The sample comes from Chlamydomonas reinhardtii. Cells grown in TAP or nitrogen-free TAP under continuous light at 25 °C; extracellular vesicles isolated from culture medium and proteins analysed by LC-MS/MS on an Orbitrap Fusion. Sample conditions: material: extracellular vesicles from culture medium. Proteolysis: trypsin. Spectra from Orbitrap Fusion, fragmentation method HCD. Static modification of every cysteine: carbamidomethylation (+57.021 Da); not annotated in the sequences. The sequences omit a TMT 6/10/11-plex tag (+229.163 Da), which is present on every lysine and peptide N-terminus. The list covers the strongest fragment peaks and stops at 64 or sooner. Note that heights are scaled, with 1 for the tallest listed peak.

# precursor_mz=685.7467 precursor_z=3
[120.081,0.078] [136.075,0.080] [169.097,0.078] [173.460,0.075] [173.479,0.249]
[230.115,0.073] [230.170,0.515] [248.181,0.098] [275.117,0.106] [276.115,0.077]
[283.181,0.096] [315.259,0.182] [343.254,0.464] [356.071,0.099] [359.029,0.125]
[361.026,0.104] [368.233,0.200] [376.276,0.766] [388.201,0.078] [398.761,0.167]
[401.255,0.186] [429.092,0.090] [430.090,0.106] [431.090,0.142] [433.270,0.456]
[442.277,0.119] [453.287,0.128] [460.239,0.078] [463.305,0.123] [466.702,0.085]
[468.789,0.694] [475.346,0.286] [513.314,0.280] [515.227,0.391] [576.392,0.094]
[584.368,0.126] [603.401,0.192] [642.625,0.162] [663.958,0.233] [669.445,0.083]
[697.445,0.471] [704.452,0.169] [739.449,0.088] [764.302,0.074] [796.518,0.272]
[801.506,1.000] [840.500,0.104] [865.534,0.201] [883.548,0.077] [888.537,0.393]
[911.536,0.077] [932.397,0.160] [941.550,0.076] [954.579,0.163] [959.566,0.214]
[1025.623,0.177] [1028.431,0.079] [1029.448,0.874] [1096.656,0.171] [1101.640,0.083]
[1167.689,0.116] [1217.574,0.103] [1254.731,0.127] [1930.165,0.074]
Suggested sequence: IGPSIVSAAAASPTQVK
Probability: 99%
Elemental formula: C86[13C]8H161N21[15N]2O27
Monoisotopic mass: 2054.2141 Da
Explained intensity: 50%
Bonds covered: 14 of 16
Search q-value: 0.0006
Cleavage: one end was not made by the enzyme
Labelled peaks: 230.115 [int TQ]; 230.170 [whole tag]; 315.259 [a1]; 343.254 [b1]; 376.276 [y1]; 401.255 [y5²⁺]; 475.346 [y2]; 584.368 [b4]; 603.401 [y3]; 697.445 [b5]; 704.452 [y4]; 796.518 [b6]; 801.506 [y5]; 865.534 [b7-H2O]; 883.548 [b7]; 888.537 [y6]; 941.550 [y7-H2O]; 954.579 [b8]; 959.566 [y7]; 1025.623 [b9]; 1096.656 [b10]; 1101.640 [y9]; 1167.689 [b11]; 1254.731 [b12]